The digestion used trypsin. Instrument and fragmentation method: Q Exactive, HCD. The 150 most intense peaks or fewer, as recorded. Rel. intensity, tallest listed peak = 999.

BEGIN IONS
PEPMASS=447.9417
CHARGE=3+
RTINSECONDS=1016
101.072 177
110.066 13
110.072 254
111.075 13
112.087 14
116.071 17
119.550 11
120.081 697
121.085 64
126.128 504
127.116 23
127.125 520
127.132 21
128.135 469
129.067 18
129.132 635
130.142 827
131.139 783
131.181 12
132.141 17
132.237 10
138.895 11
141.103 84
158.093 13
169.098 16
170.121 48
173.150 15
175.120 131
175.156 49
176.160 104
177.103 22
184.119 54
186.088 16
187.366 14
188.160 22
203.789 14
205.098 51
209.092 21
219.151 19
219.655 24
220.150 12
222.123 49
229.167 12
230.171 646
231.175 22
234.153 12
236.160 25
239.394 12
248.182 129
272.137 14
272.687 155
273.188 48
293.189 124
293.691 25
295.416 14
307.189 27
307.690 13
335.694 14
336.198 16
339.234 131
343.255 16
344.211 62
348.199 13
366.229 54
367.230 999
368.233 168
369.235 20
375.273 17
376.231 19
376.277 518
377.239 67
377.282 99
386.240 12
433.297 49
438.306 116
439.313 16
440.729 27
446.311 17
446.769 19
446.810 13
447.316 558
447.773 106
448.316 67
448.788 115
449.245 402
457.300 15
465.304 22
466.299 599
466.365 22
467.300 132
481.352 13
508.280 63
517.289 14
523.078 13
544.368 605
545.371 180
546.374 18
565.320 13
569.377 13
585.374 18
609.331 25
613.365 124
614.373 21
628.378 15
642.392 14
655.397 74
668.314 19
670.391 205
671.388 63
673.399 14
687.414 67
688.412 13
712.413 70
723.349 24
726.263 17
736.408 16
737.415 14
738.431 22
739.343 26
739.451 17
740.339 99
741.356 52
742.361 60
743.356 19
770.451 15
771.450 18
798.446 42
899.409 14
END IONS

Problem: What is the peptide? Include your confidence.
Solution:
#1 (tmt)-HVFGQPAK(tmt) - probable, 95%

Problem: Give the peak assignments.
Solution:
* 367.230 = b1
* 130.142 = reporter ion
* 131.139 = reporter ion
* 120.081 = immonium F
* 230.171 = tag ion
* 129.132 = reporter ion
* 544.368 = y3
* 466.299 = b2
* 127.125 = reporter ion
* 376.277 = y1
* 126.128 = reporter ion
* 128.135 = reporter ion
* 110.072 = immonium H
* 670.391 = b4
* 545.371 = y3 isotope
* 101.072 = immonium Q
* 368.233 = b1 isotope
* 272.687 = y3++
* 467.300 = b2 isotope
* 339.234 = a1
* 613.365 = b3
* 438.306 = a2
* 377.282 = y1 isotope
* 141.103 = internal PA-CO
* 655.397 = y4-NH3
* 121.085 = immonium F isotope
* 671.388 = b4 isotope
* 184.119 = b1++
* 205.098 = internal FG
* 273.188 = y3++ isotope
* 798.446 = b5
* 307.189 = b3++
* 177.103 = internal FG-CO
* 231.175 = tag ion isotope
* 127.132 = reporter ion
* 614.373 = b3 isotope
* 369.235 = b1 2nd isotope
* 585.374 = a3
* 546.374 = y3 2nd isotope
* 132.141 = reporter ion isotope
* 169.098 = internal PA
* 439.313 = a2 isotope
* 186.088 = internal GQ
* 770.451 = a5
* 642.392 = a4
* 158.093 = internal GQ-CO
* 307.690 = b3++ isotope
* 111.075 = immonium H isotope

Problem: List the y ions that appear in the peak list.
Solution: y1 and y3.

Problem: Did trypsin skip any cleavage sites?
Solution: No missed cleavages.

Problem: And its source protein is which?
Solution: Coronin-1A (CORO1A, P31146), residues 13 to 20.

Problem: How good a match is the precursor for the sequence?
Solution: The calculated value is m/z 447.9396, and the resulting error is +4.6 ppm.